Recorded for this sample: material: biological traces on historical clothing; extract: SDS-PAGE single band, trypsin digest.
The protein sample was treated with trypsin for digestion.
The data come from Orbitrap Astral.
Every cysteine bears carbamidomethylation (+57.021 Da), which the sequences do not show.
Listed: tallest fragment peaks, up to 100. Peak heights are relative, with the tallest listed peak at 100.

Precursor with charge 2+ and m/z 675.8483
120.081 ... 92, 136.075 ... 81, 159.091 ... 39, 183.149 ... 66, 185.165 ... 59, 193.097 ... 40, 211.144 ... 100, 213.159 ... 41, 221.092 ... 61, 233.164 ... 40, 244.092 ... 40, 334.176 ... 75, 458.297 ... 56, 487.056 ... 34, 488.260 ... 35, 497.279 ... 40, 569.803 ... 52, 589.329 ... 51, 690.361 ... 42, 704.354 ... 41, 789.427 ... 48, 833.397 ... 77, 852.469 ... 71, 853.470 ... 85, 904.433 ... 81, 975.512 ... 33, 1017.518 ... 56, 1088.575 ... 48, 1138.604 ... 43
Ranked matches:
1) GYLLAEDLAETR (prob. 0.99)
PTMs: none; Molecular formula: C59H95N15O21; Monoisotopic mass: 1349.6827 Da; Error: -0.5 ppm; Matched intensity: 35%; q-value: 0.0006
Peak identities: y5 = 589.329 | y6 = 704.354 | y7 = 833.397 | y8 = 904.433 | y9 = 1017.518 | b2 = 221.092 | b3 = 334.176 | a2 = 193.097 | Imm-Y = 136.075